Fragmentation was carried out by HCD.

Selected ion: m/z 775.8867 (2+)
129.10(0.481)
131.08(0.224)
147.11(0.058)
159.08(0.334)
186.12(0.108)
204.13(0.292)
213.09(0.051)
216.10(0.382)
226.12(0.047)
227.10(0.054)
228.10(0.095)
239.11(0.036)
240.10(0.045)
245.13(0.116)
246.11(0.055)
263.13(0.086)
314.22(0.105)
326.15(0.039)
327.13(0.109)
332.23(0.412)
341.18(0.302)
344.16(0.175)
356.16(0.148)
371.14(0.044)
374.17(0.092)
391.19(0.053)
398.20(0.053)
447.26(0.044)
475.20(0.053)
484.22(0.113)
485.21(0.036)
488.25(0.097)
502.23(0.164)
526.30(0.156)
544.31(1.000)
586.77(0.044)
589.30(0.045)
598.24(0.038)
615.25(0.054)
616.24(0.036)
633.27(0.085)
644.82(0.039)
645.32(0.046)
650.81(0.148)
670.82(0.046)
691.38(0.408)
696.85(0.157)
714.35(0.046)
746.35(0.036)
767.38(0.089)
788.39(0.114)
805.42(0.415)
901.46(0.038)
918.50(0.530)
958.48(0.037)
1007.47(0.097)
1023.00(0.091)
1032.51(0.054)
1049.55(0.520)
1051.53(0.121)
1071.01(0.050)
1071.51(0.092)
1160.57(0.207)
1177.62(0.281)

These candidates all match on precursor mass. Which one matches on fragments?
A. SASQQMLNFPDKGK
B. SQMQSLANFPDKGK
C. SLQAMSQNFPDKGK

Option A, SASQQMLNFPDKGK. b and y ions matched: 19 for A, 11 for B and 9 for C.

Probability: 99%
Identified fragments: y1 (147.11), y2 (204.13), y3 (332.23), y4 (447.26), y5 (544.31), y6 (691.38), y7 (805.42), y8 (918.50), y9 (1049.55), y10 (1177.62), y10²⁺ (589.30), y12²⁺ (696.85), b2 (159.08), b3 (246.11), b4 (374.17), b5 (502.23), b6 (633.27), b7 (746.35), b9 (1007.47), y1-H2O (129.10), y2-H2O (186.12), y3-H2O (314.22), y5-H2O (526.30), y7-NH3 (788.39), y9-NH3 (1032.51), y10-NH3 (1160.57), y11-NH3²⁺ (644.82), b3-H2O (228.10), b4-H2O (356.16), b5-H2O (484.22), b5-NH3 (485.21), b6-H2O (615.25), b6-NH3 (616.24), a2 (131.08), p-NH3²⁺ (767.38), PD internal (213.09), SQ internal (216.10), SQQ-H2O internal (326.15), PDK internal (341.18), SQQ internal (344.16), PDKG internal (398.20), SQQM internal (475.20), FPDK internal (488.25), y11-NH3²⁺+i (645.32)